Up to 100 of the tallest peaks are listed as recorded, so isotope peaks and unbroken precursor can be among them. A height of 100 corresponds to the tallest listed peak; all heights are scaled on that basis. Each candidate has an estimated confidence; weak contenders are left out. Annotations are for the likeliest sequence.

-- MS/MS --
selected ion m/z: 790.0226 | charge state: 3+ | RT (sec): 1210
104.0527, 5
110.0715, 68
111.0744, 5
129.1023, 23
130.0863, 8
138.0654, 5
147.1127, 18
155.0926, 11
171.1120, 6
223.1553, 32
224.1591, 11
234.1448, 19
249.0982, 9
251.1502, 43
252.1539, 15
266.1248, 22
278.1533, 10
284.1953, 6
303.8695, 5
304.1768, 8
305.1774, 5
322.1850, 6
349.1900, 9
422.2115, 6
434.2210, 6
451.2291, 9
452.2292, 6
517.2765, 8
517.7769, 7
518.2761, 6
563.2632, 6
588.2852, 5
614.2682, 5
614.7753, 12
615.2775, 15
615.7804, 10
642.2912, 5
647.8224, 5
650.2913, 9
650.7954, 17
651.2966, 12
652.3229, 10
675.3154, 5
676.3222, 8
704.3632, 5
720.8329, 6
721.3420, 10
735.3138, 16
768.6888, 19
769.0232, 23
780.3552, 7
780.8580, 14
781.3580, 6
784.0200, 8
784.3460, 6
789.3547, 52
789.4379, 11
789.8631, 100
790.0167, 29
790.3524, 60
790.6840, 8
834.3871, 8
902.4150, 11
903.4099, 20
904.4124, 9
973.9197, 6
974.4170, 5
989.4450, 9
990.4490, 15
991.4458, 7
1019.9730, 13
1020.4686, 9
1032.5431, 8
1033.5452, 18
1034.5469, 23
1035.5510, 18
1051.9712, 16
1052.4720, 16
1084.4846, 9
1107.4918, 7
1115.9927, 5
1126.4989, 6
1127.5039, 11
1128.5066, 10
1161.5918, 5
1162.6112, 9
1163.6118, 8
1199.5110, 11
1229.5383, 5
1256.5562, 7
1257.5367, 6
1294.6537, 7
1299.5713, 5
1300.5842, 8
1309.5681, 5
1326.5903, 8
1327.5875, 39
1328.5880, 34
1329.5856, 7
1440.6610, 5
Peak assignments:
104.0527,M immonium
110.0715,H immonium
111.0744,H immonium isotope
129.1023,y1-H2O
130.0863,y1-NH3
147.1127,y1
234.1448,y2
249.0982,b2-NH3
266.1248,b2
422.2115,b4
434.2210,y4
563.2632,y5
652.3229,b6
735.3138,y7
768.6888,precursor-CH4SO+++
769.0232,precursor-CH4SO+++ isotope
784.0200,precursor-H2O+++
790.0167,precursor+++
790.3524,precursor+++ isotope
790.6840,precursor+++ 2nd isotope
834.3871,y8
903.4099,b17++
973.9197,y18++
974.4170,y18++ isotope
1019.9730,y20-CH4SO++
1020.4686,y20-CH4SO++ isotope
1051.9712,y20++
1052.4720,y20++ isotope
1084.4846,y10
1107.4918,y21-NH3++
1115.9927,y21++
1199.5110,y11
1309.5681,y12-H2O
1327.5875,y12
1328.5880,y12 isotope
1329.5856,y12 2nd isotope
Peptide matches:
  HQGVMVGM[+15.9949]GQKDSYVGDEAQ[+0.9840]SK (98%)
Modified residues: oxidation on M8 and deamidation on Q20; Observed mass: 2367.046 Da; Residues whose order the peaks leave open: G3-V4, M5-V6, G7-Q10, S13-Y14, G16-D17, A19-Q20

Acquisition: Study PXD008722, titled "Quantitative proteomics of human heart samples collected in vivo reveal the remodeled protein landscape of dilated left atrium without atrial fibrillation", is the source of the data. The sample was obtained from Homo sapiens. Sample conditions: material: right atrium biopsy; clinical group: mitral valve regurgitation; fraction: 7. Peptides were generated by digestion with trypsin. Fragmentation: HCD; instrument: Q Exactive.